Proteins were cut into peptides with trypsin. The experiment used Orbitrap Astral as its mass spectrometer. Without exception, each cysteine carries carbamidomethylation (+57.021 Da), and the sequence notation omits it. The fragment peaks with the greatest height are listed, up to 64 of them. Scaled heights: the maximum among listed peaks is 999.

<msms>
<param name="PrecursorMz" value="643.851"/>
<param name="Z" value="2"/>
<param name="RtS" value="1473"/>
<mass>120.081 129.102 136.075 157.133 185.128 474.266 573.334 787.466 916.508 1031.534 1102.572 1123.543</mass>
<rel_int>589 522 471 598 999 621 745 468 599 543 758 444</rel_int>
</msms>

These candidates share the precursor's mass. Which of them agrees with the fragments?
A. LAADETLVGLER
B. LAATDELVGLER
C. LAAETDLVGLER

A

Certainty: 99%
Fragment matches: 157.133: a2 | 185.128: b2 | 474.266: y4 | 573.334: y5 | 787.466: y7 | 916.508: y8 | 1031.534: y9 | 1102.572: y10